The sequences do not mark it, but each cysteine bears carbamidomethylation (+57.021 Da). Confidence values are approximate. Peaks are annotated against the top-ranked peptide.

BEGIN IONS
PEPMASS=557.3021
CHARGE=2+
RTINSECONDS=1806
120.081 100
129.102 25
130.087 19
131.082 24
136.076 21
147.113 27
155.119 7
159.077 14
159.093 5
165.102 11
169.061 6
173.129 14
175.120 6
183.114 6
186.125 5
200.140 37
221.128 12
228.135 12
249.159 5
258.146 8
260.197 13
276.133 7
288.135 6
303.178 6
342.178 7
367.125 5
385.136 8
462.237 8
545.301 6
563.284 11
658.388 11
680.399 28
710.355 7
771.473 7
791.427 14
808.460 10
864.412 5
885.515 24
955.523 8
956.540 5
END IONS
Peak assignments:
147.113 y1 +K
260.197 y2 +L
680.399 y6
808.460 y7 +Q
955.523 y8 +F
159.077 b2 +SA
129.102 y1-H2O
130.087 y1-NH3
791.427 y7-NH3
288.135 b3-H2O
131.082 a2
276.133 internal FQ
120.081 Imm-F
136.076 Imm-Y
Ranked matches: {"SAFQGYSLLK": "near certain"}
Modified residues: none
Calculated monoisotopic mass: 1112.5866 Da
Matched intensity: 57%
Bonds covered: 5 of 9
Observed mass: 1112.590 Da
Stretches of unproven order: S1-A2, G5-L8

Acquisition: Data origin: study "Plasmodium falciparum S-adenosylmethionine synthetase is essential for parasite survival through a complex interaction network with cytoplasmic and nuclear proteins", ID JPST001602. Sample details: organism: Plasmodium falciparum; strain: NF54; extract: streptavidin pull-down of biotinylated proteins; method: nanoLC-MS/MS Orbitrap Exploris 480 DDA positive mode. The proteins were cleaved with trypsin. Dissociation method: HCD.